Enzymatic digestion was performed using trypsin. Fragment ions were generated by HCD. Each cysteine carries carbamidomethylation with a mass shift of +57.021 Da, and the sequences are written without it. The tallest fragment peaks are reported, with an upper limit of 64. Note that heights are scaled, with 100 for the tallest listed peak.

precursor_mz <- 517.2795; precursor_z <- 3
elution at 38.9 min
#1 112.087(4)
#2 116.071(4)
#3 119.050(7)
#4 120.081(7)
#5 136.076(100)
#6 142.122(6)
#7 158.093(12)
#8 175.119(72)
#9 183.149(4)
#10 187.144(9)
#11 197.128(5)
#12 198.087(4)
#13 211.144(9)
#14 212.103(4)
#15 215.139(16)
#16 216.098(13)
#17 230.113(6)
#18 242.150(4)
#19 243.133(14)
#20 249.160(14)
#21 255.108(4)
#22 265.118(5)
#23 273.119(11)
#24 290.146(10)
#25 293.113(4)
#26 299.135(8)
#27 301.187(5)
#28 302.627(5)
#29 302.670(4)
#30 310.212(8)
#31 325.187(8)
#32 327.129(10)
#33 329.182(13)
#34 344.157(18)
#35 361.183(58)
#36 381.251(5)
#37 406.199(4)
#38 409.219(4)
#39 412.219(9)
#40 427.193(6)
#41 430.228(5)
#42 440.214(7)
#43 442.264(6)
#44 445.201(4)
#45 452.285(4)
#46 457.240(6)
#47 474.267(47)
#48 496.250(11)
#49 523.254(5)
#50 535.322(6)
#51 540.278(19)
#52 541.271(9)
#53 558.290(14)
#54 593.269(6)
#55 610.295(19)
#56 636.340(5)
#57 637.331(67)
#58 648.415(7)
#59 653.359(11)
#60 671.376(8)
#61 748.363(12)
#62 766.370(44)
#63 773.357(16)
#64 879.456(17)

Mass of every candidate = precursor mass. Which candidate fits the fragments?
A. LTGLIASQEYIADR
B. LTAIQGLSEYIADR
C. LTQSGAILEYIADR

Answer: C

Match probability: 0.99
Peak identities: [(175.12, "y1"), (290.15, "y2"), (361.18, "y3"), (474.27, "y4"), (637.33, "y5"), (766.37, "y6"), (879.46, "y7"), (215.14, "b2"), (430.23, "b4"), (558.29, "b6"), (671.38, "b7"), (158.09, "y1-17"), (273.12, "y2-17"), (344.16, "y3-17"), (457.24, "y4-17"), (748.36, "y6-18"), (197.13, "b2-18"), (325.19, "b3-18"), (412.22, "b4-18"), (540.28, "b6-18"), (653.36, "b7-18"), (187.14, "a2"), (198.09, "internal QS-18"), (212.10, "internal TQ-18"), (216.10, "internal QS"), (230.11, "internal TQ"), (242.15, "internal GAI"), (243.13, "internal LE"), (265.12, "internal EY-28"), (293.11, "internal EY"), (329.18, "internal SGAI"), (406.20, "internal LEY"), (112.09, "immonium R-17"), (136.08, "immonium Y")]
Likely co-fragmented peptide: LPIVAATIYNSSFR (3+), giving b2 211.14, y3 409.22, y4 496.25, y5 610.30, y6 773.36